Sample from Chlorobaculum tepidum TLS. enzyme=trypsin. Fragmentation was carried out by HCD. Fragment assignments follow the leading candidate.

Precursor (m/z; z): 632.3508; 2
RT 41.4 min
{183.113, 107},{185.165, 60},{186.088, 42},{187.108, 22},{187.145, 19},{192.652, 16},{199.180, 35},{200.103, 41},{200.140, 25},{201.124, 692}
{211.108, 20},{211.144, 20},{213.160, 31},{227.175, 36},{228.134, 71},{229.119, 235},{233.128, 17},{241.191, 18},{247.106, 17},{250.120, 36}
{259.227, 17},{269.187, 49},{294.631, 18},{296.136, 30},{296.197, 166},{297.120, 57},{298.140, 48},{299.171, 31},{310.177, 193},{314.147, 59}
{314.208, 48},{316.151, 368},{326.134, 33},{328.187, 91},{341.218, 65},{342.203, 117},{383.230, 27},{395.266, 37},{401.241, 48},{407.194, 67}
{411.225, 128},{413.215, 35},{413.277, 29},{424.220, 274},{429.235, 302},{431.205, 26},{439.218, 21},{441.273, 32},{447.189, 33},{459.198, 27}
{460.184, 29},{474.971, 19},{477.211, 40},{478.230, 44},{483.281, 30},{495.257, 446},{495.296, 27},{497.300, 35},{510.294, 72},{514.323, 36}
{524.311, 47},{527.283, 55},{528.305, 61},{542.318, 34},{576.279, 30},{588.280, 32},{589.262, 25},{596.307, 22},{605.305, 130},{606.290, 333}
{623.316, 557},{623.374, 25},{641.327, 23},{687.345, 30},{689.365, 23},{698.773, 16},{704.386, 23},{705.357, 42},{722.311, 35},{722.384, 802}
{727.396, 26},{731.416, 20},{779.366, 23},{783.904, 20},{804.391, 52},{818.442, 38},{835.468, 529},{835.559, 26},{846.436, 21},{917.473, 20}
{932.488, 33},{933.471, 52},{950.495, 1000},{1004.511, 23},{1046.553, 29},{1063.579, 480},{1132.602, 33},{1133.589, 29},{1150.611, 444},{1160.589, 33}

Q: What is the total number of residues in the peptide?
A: Peptide length = 11 residues.

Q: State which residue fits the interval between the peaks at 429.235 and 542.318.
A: Observed difference: 113.083. Matching residue: leucine or isoleucine (L/I). Residue mass: 113.084.

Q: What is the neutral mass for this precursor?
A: 1262.687 Da = 2 × (m/z − 1.00728).

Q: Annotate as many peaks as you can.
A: 310.177 (y2 +YK); 424.220 (y3 +N); 495.257 (y4 +A); 623.316 (y5 +Q); 722.384 (y6 +V); 835.468 (y7 +L); 950.495 (y8 +D); 1063.579 (y9 +L); 1150.611 (y10 +S); 201.124 (b2 +LS); 314.208 (b3 +L); 429.235 (b4 +D); 542.318 (b5 +L); 407.194 (y3-17); 478.230 (y4-17); 606.290 (y5-17); 705.357 (y6-17); 818.442 (y7-17); 932.488 (y8-18); 933.471 (y8-17); 1046.553 (y9-17); 1132.602 (y10-18); 1133.589 (y10-17); 183.113 (b2-18); 296.197 (b3-18); 411.225 (b4-18); 524.311 (b5-18); 623.374 (b6-18); 401.241 (a4); 514.323 (a5); 185.165 (int. LV-28); 186.088 (int. AN); 200.103 (int. QA); 200.140 (int. VQ-28); 213.160 (int. LV); 228.134 (int. VQ); 229.119 (int. LD); 298.140 (int. SLD-18); 299.171 (int. VQA); 314.147 (int. QAN); 316.151 (int. SLD); 328.187 (int. DLV); 341.218 (int. LVQ); 342.203 (int. LDL); 413.215 (int. VQAN); 441.273 (int. LDLV); 477.211 (int. QANY)

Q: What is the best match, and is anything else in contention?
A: LSLDLVQANYK
ID confidence: near certain, 99%

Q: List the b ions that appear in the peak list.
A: b2, b3, b4 and b5.